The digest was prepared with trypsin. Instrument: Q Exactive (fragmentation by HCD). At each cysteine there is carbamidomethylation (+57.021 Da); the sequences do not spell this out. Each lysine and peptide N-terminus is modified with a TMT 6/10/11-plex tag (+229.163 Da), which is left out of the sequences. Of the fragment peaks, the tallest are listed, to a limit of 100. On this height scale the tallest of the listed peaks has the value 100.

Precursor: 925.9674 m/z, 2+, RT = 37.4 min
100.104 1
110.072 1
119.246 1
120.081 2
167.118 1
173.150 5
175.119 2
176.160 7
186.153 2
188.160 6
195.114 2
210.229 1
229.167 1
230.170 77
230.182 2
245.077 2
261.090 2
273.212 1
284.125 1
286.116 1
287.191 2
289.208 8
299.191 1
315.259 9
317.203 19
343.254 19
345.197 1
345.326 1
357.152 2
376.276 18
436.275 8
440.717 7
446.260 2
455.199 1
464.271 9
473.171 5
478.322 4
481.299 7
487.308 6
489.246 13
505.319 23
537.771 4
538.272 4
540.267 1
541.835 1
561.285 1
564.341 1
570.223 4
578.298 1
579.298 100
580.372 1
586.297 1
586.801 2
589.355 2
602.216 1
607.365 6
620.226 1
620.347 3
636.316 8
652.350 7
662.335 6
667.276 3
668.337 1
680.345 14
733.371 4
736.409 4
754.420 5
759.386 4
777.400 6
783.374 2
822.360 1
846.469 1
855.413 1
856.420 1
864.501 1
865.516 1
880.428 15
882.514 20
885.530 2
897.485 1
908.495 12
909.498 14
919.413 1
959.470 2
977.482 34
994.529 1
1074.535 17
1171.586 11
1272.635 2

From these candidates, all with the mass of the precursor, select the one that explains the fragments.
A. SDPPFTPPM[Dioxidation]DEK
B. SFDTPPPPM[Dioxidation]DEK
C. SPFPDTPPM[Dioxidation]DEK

SFDTPPPPM[Dioxidation]DEK, option B. Tally of matched b and y ions: 8 for A, 17 for B and 8 for C.

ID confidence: 0.90
Explained peaks:
120.081	imm. F
167.118	PP-CO internal
195.114	PP internal
230.170	whole tag
245.077	DE internal
261.090	PM[Dioxidation] internal
289.208	a(1)
317.203	b(1)
376.276	y(1)
436.275	a(2)
446.260	b(2)-H2O
455.199	PPPM[Dioxidation] internal
464.271	b(2)
473.171	PPM[Dioxidation]D internal
487.308	y(2)-H2O
489.246	y(6)²⁺
505.319	y(2)
537.771	y(7)²⁺
538.272	y(7)²⁺ 13C
561.285	b(3)-H2O
570.223	PPPM[Dioxidation]D internal
579.298	b(3)
586.297	y(8)²⁺
586.801	y(8)²⁺ 13C
602.216	PPM[Dioxidation]DE internal
620.347	y(3)
652.350	a(4)
662.335	b(4)-H2O
667.276	PPPPM[Dioxidation]D internal
680.345	b(4)
759.386	b(5)-H2O
777.400	b(5)
783.374	y(4)
880.428	y(5)
959.470	y(6)-H2O
977.482	y(6)
1074.535	y(7)
1171.586	y(8)
1272.635	y(9)